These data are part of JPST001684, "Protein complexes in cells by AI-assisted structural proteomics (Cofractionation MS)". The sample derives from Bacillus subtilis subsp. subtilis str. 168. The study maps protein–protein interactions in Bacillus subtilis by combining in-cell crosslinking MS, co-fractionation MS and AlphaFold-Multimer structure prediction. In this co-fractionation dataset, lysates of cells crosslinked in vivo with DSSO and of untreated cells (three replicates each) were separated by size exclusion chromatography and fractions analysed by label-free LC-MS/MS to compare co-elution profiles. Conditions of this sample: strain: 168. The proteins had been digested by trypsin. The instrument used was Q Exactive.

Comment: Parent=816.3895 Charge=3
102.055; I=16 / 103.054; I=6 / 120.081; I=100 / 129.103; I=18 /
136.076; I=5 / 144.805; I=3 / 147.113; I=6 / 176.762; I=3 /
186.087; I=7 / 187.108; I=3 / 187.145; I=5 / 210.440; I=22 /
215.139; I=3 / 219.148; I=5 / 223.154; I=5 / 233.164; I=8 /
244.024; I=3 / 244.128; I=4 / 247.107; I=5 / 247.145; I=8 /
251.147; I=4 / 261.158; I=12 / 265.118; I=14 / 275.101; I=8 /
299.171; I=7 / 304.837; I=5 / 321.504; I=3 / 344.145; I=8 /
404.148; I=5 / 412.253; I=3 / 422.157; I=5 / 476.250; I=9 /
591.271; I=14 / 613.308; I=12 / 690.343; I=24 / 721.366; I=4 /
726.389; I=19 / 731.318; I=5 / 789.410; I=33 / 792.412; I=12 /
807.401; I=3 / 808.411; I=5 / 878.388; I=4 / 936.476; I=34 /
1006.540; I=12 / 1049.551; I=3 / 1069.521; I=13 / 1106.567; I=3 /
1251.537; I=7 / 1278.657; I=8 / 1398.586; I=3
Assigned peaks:
m/z 147.113: y1
m/z 261.158: y2
m/z 476.250: y4
m/z 591.271: y5
m/z 690.343: y6
m/z 789.410: y7
m/z 936.476: y8
m/z 1049.551: y9
m/z 422.157: b3
m/z 1251.537: b10
m/z 1398.586: b11
m/z 129.103: y1-18
m/z 244.128: y2-17
m/z 1069.521: y18-17^2
m/z 275.101: b2-18
m/z 404.148: b3-18
m/z 102.055: a1
m/z 265.118: a2
m/z 219.148: internal FV-28
m/z 247.145: internal FV
m/z 120.081: F immonium
m/z 136.076: Y immonium
What it could be: {"EYEVKNETEEFLFVVDNTNK": 0.99}
PTMs: none; Precursor error: -3.0 ppm; Intensity explained: 65%; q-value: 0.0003; Organism: Bacillus subtilis; Order not shown by the fragments: E1-E3, V4-E10, N17-T18